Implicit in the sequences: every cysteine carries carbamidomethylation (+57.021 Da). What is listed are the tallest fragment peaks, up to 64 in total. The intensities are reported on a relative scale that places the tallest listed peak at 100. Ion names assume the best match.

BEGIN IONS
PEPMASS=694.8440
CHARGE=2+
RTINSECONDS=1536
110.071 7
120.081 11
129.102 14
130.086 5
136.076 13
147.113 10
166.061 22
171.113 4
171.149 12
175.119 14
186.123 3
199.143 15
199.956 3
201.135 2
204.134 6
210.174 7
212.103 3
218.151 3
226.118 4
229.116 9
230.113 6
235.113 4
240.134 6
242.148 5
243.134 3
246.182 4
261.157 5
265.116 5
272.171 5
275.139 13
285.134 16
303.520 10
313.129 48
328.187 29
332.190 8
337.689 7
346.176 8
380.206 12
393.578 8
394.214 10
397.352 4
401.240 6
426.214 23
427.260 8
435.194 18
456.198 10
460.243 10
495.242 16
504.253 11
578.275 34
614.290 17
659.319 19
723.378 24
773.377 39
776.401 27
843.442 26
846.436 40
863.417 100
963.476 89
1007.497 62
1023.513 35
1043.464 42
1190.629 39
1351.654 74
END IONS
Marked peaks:
110.071: immonium H
120.081: immonium F
129.102: y1-18
130.086: y1-17
147.113: y1
166.061: b1
186.123: y2-18
204.134: y2
285.134: a2
313.129: b2
332.190: y3
401.240: internal-LSTV
426.214: b3
495.242: b4-18
614.290: b5
963.476: y9
Proposed peptide: (+27.99)-HFLSTVTDQQGK - probable
Modified residues: formylation on the N-terminus
Molecular formula: C60H93N17O21
Theoretical neutral mass: 1387.6732 Da
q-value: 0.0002
Measured neutral mass: 1387.673 Da
Residues whose order the peaks leave open: S4-T5, V6-Q9

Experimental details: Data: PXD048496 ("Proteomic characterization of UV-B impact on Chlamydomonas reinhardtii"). Organism(s): Chlamydomonas reinhardtii. Experimental condition: material: cells, membrane-enriched pellet; treatment: control (UV-B blocked); time: 16 h; medium: High Salt Medium. The protease used was trypsin. Instrument used: Q Exactive HF.